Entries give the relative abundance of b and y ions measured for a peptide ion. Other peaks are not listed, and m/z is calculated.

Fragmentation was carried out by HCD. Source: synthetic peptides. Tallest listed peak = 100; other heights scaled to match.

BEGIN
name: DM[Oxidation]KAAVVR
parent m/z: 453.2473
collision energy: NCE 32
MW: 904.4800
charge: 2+
- {175.119, 32} "y1"
- {263.070, 10} "b2"
- {274.187, 5} "y2"
- {322.216, 29} "y6(2+)"
- {373.256, 10} "y3"
- {395.734, 28} "y7(2+)"
- {444.293, 32} "y4"
- {515.330, 90} "y5"
- {643.425, 100} "y6"
END

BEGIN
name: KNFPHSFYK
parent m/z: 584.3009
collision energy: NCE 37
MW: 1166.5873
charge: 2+
- {147.113, 85} "y1"
- {243.145, 21} "b2"
- {244.137, 3} "b4(2+)"
- {310.176, 49} "y2"
- {312.666, 13} "b5(2+)"
- {341.171, 7} "y5(2+)"
- {356.182, 18} "b6(2+)"
- {389.698, 8} "y6(2+)"
- {390.214, 21} "b3"
- {429.716, 6} "b7(2+)"
- {457.245, 27} "y3"
- {463.232, 35} "y7(2+)"
- {544.277, 65} "y4"
- {624.325, 7} "b5"
- {681.336, 41} "y5"
- {711.357, 5} "b6"
- {778.388, 100} "y6"
- {858.426, 8} "b7"
- {925.457, 23} "y7"
- {1021.489, 8} "b8"
- {1039.500, 25} "y8"
END

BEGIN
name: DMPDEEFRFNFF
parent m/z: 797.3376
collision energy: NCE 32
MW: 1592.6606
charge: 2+
- {166.086, 53} "y1"
- {247.075, 14} "b2"
- {313.155, 39} "y2"
- {674.304, 100} "y10(2+)"
- {730.367, 25} "y5"
- {877.436, 56} "y6"
- {1006.478, 40} "y7"
- {1020.409, 9} "b8"
- {1135.521, 57} "y8"
- {1250.548, 58} "y9"
- {1281.521, 12} "b10"
- {1347.600, 60} "y10"
END

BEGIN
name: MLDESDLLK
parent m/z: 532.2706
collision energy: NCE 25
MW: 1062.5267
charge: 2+
- {147.113, 3} "y1"
- {245.132, 25} "b2"
- {260.197, 2} "y2"
- {360.159, 5} "b3"
- {373.281, 2} "y3"
- {466.750, 4} "y8(2+)"
- {488.308, 1} "y4"
- {489.201, 1} "b4"
- {575.340, 7} "y5"
- {691.260, 1} "b6"
- {704.383, 11} "y6"
- {804.344, 1} "b7"
- {819.409, 100} "y7"
- {917.428, 1} "b8"
- {932.494, 34} "y8"
END

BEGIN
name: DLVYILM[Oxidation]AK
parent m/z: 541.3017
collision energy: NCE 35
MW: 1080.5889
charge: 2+
- {147.113, 7} "y1"
- {218.150, 10} "y2"
- {229.118, 100} "b2"
- {328.187, 17} "b3"
- {365.185, 24} "y3"
- {478.269, 31} "y4"
- {591.353, 29} "y5"
- {754.417, 55} "y6"
- {853.485, 16} "y7"
END

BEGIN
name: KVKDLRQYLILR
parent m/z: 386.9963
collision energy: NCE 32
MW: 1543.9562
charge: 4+
- {175.119, 41} "y1"
- {201.147, 2} "y3(2+)"
- {228.171, 5} "b2"
- {288.203, 80} "y2"
- {370.742, 5} "b6(2+)"
- {401.287, 100} "y3"
- {434.772, 9} "b7(2+)"
- {471.293, 2} "b4"
- {481.301, 2} "y7(2+)"
- {514.371, 9} "y4"
- {516.303, 30} "b8(2+)"
- {537.843, 5} "y8(2+)"
- {572.846, 9} "b9(2+)"
- {595.356, 4} "y9(2+)"
- {659.404, 1} "y10(2+)"
- {868.536, 1} "b7"
- {1031.600, 1} "b8"
END

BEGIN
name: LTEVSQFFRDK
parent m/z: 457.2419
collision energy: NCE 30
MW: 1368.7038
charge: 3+
- {147.113, 10} "y1"
- {215.139, 23} "b2"
- {262.140, 5} "y2"
- {344.182, 1} "b3"
- {356.692, 4} "y5(2+)"
- {418.241, 12} "y3"
- {420.722, 6} "y6(2+)"
- {464.238, 49} "y7(2+)"
- {513.772, 47} "y8(2+)"
- {565.309, 31} "y4"
- {578.293, 65} "y9(2+)"
- {628.817, 100} "y10(2+)"
- {712.378, 51} "y5"
- {840.436, 23} "y6"
- {927.468, 80} "y7"
- {1026.537, 26} "y8"
END

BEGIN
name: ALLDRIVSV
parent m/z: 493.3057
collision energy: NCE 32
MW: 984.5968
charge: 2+
- {118.086, 11} "y1"
- {185.128, 21} "b2"
- {205.118, 34} "y2"
- {285.174, 1} "b5(2+)"
- {298.213, 1} "b3"
- {304.187, 2} "y3"
- {569.341, 13} "b5"
- {573.372, 7} "y5"
- {682.425, 16} "b6"
- {688.399, 29} "y6"
- {781.493, 29} "b7"
- {801.483, 100} "y7"
- {868.525, 11} "b8"
- {914.567, 3} "y8"
END

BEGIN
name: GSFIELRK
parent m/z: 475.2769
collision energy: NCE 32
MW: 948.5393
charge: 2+
- {145.061, 9} "b2"
- {147.113, 4} "y1"
- {273.174, 1} "y4(2+)"
- {292.129, 15} "b3"
- {303.214, 6} "y2"
- {329.716, 14} "y5(2+)"
- {402.224, 1} "b7(2+)"
- {403.250, 32} "y6(2+)"
- {405.213, 2} "b4"
- {416.298, 36} "y3"
- {446.766, 12} "y7(2+)"
- {534.256, 1} "b5"
- {545.341, 100} "y4"
- {658.425, 69} "y5"
- {803.441, 2} "b7"
- {805.493, 19} "y6"
END

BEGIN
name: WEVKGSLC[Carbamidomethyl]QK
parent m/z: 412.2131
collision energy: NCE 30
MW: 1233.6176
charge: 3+
- {147.113, 24} "y1"
- {275.171, 12} "y2"
- {316.129, 3} "b2"
- {318.163, 2} "y5(2+)"
- {410.721, 49} "y7(2+)"
- {415.198, 7} "b3"
- {435.202, 49} "y3"
- {460.255, 15} "y8(2+)"
- {524.776, 22} "y9(2+)"
- {548.286, 17} "y4"
- {635.318, 20} "y5"
- {692.340, 100} "y6"
- {820.435, 28} "y7"
END

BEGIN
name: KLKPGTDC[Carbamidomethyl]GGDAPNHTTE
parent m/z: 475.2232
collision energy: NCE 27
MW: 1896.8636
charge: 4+
- {148.060, 22} "y1"
- {242.186, 4} "b2"
- {249.108, 3} "y2"
- {319.832, 1} "b9(3+)"
- {338.839, 1} "b10(3+)"
- {349.659, 31} "y6(2+)"
- {350.156, 11} "y3"
- {370.281, 5} "b3"
- {370.719, 2} "b7(2+)"
- {377.182, 2} "b11(3+)"
- {385.177, 4} "y7(2+)"
- {450.734, 3} "b8(2+)"
- {479.245, 8} "b9(2+)"
- {487.215, 4} "y4"
- {507.755, 14} "b10(2+)"
- {516.912, 3} "b15(3+)"
- {550.595, 7} "b16(3+)"
- {565.269, 100} "b11(2+)"
- {584.277, 4} "b17(3+)"
- {600.788, 16} "b12(2+)"
- {698.310, 33} "y6"
- {706.335, 2} "b14(2+)"
- {740.430, 2} "b7"
- {769.348, 2} "y7"
END

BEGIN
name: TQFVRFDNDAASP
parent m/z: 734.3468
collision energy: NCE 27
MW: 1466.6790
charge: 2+
- {116.071, 84} "y1"
- {203.103, 100} "y2"
- {230.114, 45} "b2"
- {377.182, 10} "b3"
- {476.250, 4} "b4"
- {562.262, 21} "b9(2+)"
- {597.781, 32} "b10(2+)"
- {619.794, 4} "y11(2+)"
- {632.352, 14} "b5"
- {633.299, 23} "b11(2+)"
- {676.815, 28} "b12(2+)"
- {779.420, 11} "b6"
- {894.447, 15} "b7"
- {992.443, 6} "y9"
- {1008.490, 7} "b8"
- {1091.512, 5} "y10"
- {1123.517, 21} "b9"
- {1194.554, 19} "b10"
- {1238.580, 17} "y11"
- {1265.591, 61} "b11"
- {1352.623, 45} "b12"
END

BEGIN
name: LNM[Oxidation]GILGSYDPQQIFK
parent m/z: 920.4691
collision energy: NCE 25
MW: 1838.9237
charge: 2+
- {147.113, 6} "y1"
- {228.134, 7} "b2"
- {294.181, 25} "y2"
- {375.170, 12} "b3"
- {407.265, 11} "y3"
- {432.191, 30} "b4"
- {535.324, 6} "y4"
- {545.275, 49} "b5"
- {648.335, 1} "y11(2+)"
- {658.359, 26} "b6"
- {663.382, 1} "y5"
- {704.877, 1} "y12(2+)"
- {715.381, 6} "b7"
- {733.388, 1} "y13(2+)"
- {760.435, 68} "y6"
- {802.413, 5} "b8"
- {806.906, 18} "y14(2+)"
- {863.927, 8} "y15(2+)"
- {875.462, 22} "y7"
- {965.476, 4} "b9"
- {1038.526, 21} "y8"
- {1080.503, 15} "b10"
- {1125.557, 24} "y9"
- {1182.579, 100} "y10"
- {1295.663, 90} "y11"
- {1305.614, 3} "b12"
- {1408.747, 6} "y12"
- {1433.673, 4} "b13"
- {1465.769, 18} "y13"
- {1546.757, 6} "b14"
- {1612.804, 2} "y14"
- {1693.825, 2} "b15"
END

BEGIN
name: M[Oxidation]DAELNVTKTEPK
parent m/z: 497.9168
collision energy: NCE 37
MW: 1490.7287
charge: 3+
- {147.113, 29} "y1"
- {244.166, 100} "y2"
- {263.070, 16} "b2"
- {334.107, 10} "b3"
- {352.203, 7} "y6(2+)"
- {373.208, 3} "y3"
- {458.759, 9} "y8(2+)"
- {463.149, 9} "b4"
- {474.256, 26} "y4"
- {515.301, 9} "y9(2+)"
- {602.351, 23} "y5"
- {690.276, 2} "b6"
- {703.398, 47} "y6"
- {802.467, 17} "y7"
- {916.510, 18} "y8"
- {1029.594, 3} "y9"
END